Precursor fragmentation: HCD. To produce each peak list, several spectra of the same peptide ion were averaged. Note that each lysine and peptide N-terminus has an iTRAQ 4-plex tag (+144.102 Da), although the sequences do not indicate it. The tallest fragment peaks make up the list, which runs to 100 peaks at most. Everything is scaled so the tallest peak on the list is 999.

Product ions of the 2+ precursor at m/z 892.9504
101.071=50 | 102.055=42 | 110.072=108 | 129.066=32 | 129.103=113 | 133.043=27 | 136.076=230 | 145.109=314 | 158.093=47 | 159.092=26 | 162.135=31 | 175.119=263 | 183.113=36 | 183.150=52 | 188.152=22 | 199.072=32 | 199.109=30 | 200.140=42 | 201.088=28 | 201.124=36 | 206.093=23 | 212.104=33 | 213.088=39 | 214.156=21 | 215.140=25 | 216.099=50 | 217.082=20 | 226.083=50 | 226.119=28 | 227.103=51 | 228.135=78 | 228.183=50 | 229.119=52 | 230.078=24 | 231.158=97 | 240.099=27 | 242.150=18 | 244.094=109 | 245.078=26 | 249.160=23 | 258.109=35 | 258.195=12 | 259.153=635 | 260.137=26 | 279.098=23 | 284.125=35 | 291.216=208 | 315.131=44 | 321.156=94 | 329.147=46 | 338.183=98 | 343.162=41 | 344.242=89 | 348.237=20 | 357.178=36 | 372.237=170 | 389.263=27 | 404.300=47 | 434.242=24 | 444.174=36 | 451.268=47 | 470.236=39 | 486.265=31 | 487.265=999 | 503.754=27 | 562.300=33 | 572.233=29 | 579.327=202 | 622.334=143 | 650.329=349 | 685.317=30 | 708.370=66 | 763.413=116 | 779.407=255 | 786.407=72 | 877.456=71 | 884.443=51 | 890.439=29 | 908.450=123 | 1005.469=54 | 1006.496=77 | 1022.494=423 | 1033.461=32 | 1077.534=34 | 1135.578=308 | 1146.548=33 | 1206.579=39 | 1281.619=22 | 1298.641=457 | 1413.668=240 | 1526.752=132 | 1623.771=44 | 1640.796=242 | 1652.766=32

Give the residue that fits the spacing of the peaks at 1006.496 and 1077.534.
The separation is 71.038, consistent with alanine (A) at residue mass 71.037.

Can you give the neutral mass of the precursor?
1783.886 Da, the result of (m/z minus 1.00728) times 2.

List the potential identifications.
NIDYINEAEQIYR 0.99

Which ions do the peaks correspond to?
175.12: y1, 338.18: y2, 451.27: y3, 579.33: y4, 708.37: y5, 779.41: y6, 908.45: y7, 1022.49: y8, 1135.58: y9, 1298.64: y10, 1413.67: y11, 1526.75: y12, 259.15: b1, 372.24: b2, 487.27: b3, 650.33: b4, 763.41: b5, 877.46: b6, 1006.50: b7, 1077.53: b8, 1206.58: b9, 158.09: y1-NH3, 321.16: y2-NH3, 434.24: y3-NH3, 562.30: y4-NH3, 890.44: y7-H2O, 1005.47: y8-NH3, 1281.62: y10-NH3, 470.24: b3-NH3, 231.16: a1, 344.24: a2, 622.33: a4, 884.44: precursor-NH3(2+), 200.14: internal IN-CO, 201.09: internal EA, 201.12: internal ID-CO, 214.16: internal QI-CO, 216.10: internal NE-CO, 226.08: internal NE-H2O, 228.14: internal IN, 229.12: internal ID, 240.10: internal EQ-H2O, 242.15: internal QI, 244.09: internal NE, 258.11: internal EQ, 279.10: internal DY, 315.13: internal NEA, 329.15: internal AEQ, 357.18: internal INE, 444.17: internal NEAE, 101.07: immonium Q, 102.06: immonium E, 136.08: immonium Y, 145.11: cleaved tag

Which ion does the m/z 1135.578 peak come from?
At m/z 1135.578: y9, corresponding to the last 9 residues (INEAEQIYR), charge 1+.

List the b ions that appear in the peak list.
b1, b2, b3, b4, b5, b6, b7, b8 and b9.

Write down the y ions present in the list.
y1, y2, y3, y4, y5, y6, y7, y8, y9, y10, y11 and y12.